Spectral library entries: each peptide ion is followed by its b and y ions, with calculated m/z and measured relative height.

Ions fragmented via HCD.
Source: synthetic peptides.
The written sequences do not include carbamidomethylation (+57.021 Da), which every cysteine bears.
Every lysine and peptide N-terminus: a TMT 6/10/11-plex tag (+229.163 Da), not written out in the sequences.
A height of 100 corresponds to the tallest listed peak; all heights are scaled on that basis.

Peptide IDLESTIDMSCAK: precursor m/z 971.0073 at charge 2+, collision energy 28
343.254[40.0] "b1"
376.276[52.0] "y1"
447.313[17.0] "y2"
458.281[86.0] "b2"
571.365[33.0] "b3"
607.344[15.0] "y3"
694.376[22.0] "y4"
700.408[46.0] "b4"
787.440[100.0] "b5"
825.416[65.0] "y5"
888.488[14.0] "b6"
940.443[26.0] "y6"
1001.572[15.0] "b7"
1053.527[11.0] "y7"
1116.599[44.0] "b8"
1241.607[21.0] "y9"
1247.639[5.0] "b9"
1370.649[9.0] "y10"
1483.733[15.0] "y11"
1598.760[8.0] "y12"

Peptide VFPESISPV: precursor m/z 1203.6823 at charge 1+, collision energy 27
215.139[7.0] "y2"
302.171[7.0] "y3"
329.239[44.0] "b1"
476.307[100.0] "b2"
573.360[4.0] "b3"
702.402[32.0] "b4"
728.383[23.0] "y7"
789.434[36.0] "b5"
902.518[51.0] "b6"
989.551[54.0] "b7"

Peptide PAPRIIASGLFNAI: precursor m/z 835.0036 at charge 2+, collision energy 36
132.102[3.0] "y1"
203.139[6.0] "y2"
317.182[3.0] "y3"
398.260[8.0] "b2"
464.250[1.0] "y4"
474.813[3.0] "b7^2"
518.329[3.0] "b8^2"
546.840[18.0] "b9^2"
603.382[44.0] "b10^2"
651.414[1.0] "b4"
676.916[53.0] "b11^2"
733.938[100.0] "b12^2"
764.498[1.0] "b5"
769.456[30.0] "b13^2"
877.582[2.0] "b6"
948.619[3.0] "b7"
1035.651[2.0] "b8"
1092.673[9.0] "b9"
1205.757[12.0] "b10"
1271.747[2.0] "y12"
1352.825[5.0] "b11"
1466.868[1.0] "b12"

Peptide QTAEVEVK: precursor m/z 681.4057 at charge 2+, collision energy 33
358.229[100.0] "b1"
376.276[83.0] "y1"
459.276[23.0] "b2"
475.344[62.0] "y2"
530.314[21.0] "b3"
604.387[53.0] "y3"
659.356[87.0] "b4"
703.455[29.0] "y4"
758.425[58.0] "b5"
832.498[42.0] "y5"
887.467[75.0] "b6"
903.535[19.0] "y6"
986.536[49.0] "b7"
1004.583[84.0] "y7"

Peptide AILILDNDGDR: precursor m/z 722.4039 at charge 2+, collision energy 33
175.119[52.0] "y1"
301.207[48.0] "b1"
347.167[100.0] "y3"
414.291[45.0] "b2"
462.194[4.0] "y4"
527.375[54.0] "b3"
576.237[69.0] "y5"
640.460[52.0] "b4"
691.264[9.0] "y6"
753.544[19.0] "b5"
804.348[17.0] "y7"
868.570[45.0] "b6"
917.432[19.0] "y8"
982.613[4.0] "b7"
1030.516[30.0] "y9"
1097.640[34.0] "b8"
1143.600[24.0] "y10"
1154.662[1.0] "b9"
1269.689[16.0] "b10"

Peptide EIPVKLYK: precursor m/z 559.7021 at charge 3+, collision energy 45
359.213[100.0] "b1"
376.276[23.0] "y1"
472.297[37.0] "b2"
505.344[5.0] "y4^2"
513.342[10.0] "b5^2"
539.339[27.0] "y2"
554.878[2.0] "y5^2"
569.350[7.0] "b3"
569.884[4.0] "b6^2"
603.405[25.0] "y6^2"
651.415[2.0] "b7^2"
652.423[22.0] "y3"
659.947[5.0] "y7^2"
668.418[8.0] "b4"
1009.681[3.0] "y4"
1108.749[1.0] "y5"
1205.802[4.0] "y6"

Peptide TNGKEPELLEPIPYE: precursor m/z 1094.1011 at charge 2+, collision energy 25
311.124[3.0] "y2"
408.177[38.0] "y3"
618.313[12.0] "y5"
664.385[3.0] "b8^2"
720.927[8.0] "b9^2"
747.356[3.0] "y6"
785.448[31.0] "b10^2"
833.974[15.0] "b11^2"
890.516[100.0] "b12^2"
939.043[1.0] "b13^2"
988.583[3.0] "b5"
1020.575[8.0] "b14^2"
1214.678[1.0] "b7"
1327.762[1.0] "b8"
1440.846[2.0] "b9"
1569.889[5.0] "b10"
1780.026[2.0] "b12"